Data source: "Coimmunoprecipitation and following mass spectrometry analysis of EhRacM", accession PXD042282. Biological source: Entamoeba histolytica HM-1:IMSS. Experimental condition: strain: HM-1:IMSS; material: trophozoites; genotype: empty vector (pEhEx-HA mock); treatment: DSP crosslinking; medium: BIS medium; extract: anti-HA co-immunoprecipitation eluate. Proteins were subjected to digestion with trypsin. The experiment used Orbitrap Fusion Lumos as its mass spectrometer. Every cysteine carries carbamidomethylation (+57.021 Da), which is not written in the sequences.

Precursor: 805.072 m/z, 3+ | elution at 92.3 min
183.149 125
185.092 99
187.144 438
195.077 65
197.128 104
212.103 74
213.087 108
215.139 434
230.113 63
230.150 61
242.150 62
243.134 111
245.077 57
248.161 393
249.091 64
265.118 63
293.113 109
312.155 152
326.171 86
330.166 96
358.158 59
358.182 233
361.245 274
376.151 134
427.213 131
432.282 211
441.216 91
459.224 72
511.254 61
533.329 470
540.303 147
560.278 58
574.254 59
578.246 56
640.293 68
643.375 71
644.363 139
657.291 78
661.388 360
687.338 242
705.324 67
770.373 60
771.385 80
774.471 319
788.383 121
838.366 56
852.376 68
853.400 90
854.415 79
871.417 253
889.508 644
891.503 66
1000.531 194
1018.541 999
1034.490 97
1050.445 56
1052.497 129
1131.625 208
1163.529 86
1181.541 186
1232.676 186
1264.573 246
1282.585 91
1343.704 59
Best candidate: LTDPIM(+15.99)TTYETLEDLQTALTK
Assignment confidence: 99%
Competing matches: n/a
Modified residues: oxidation on M6 | Chemical formula: C105H173N23O39S | Cleavages seen: 15 of 20 | Protein: Copine, putative (EHI_163260, C4MBJ7) | Organism: Entamoeba histolytica | Neutral mass: 2412.194 Da
Fragment ions: 185.092 is DP-CO internal; 187.144 is a(2); 197.128 is b(2)-H2O; 212.103 is QT-H2O internal; 213.087 is DP internal; 215.139 is b(2); 230.113 is QT internal; 230.150 is y(2)-H2O; 242.150 is LQ internal; 243.134 is LE internal; 245.077 is ED internal; 248.161 is y(2); 249.091 is M(+15.99)T internal; 265.118 is TY internal; 293.113 is YE internal; 312.155 is b(3)-H2O; 326.171 is DPI internal; 330.166 is b(3); 358.182 is PIM(+15.99) internal; 361.245 is y(3); 432.282 is y(4); 459.224 is PIM(+15.99)T internal; 533.329 is y(5); 540.303 is b(5); 560.278 is PIM(+15.99)TT internal; 643.375 is y(6)-H2O; 644.363 is y(6)-NH3; 661.388 is y(6); 687.338 is b(6); 770.373 is b(7)-H2O; 774.471 is y(7); 788.383 is b(7); 871.417 is b(8)-H2O; 1000.531 is y(9)-H2O; 1018.541 is y(9); 1034.490 is b(9)-H2O; 1052.497 is b(9); 1131.625 is y(10); 1163.529 is b(10)-H2O; 1181.541 is b(10); 1232.676 is y(11); 1264.573 is b(11)-H2O; 1282.585 is b(11); 1343.704 is y(12)-H2O